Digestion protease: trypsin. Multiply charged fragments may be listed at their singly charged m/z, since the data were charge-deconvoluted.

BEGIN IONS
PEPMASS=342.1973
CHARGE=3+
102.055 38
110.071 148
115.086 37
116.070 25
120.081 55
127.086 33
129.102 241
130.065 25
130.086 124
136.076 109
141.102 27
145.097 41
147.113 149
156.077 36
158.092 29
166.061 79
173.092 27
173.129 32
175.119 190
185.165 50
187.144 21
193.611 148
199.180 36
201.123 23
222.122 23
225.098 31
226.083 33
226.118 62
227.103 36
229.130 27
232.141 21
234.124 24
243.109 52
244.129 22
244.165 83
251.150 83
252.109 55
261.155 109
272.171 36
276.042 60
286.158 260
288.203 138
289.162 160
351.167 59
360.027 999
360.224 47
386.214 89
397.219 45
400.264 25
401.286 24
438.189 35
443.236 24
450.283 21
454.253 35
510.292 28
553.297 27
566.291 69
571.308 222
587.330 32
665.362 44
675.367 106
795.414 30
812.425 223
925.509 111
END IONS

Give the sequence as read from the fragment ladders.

The precursor at m/z 342.1973 with charge 3+ has a neutral mass of 1023.570 Da.

From a start of water plus a proton (19.018), the y ions read from the C-terminal end:
y1 147.113: +128.095 = K
y2 261.155: +114.042 = N
y3 360.224: +99.069 = V
y? 675.367: +315.143 = unidentified residues
y? 812.425: +137.058 = H
y? 925.509: +113.084 = L/I
From the final y ion to the whole peptide (MH+): 99.07 = V

Take a proton (1.007) as the start and read the b series from the N-terminus:
b? 566.291: +565.284 = unidentified residues
b? 665.362: +99.071 = V
End of the b ladder to MH+ - H2O: 341.20 = unidentified residues

Across the two ladders, b 566.291 to the complement of y 675.367: 216.07 = tentatively D + T, or E + S, order unknown

These singly charged ions give only part of the sequence: VLH<216.07>VVNK. L stands for leucine or isoleucine, which have the same mass.

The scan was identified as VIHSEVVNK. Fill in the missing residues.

Gap 216.07 -> SE (216.075)
Total: 1023.571 Da calculated, 1023.570 Da from the precursor.

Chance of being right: 99%
Peak assignments: y1+ 147.11, y2+ 261.16, y3+ 360.22, y6+ 675.37, y7+ 812.43, y8+ 925.51, b5+ 566.29, b6+ 665.36, y1-H2O+ 129.10, y1-NH3+ 130.09, y2-NH3+ 244.13, y5-NH3+ 571.31, y5-NH3++ 286.16, y8-H2O++ 454.25, a2+ 185.17, imm. E 102.06, imm. H 110.07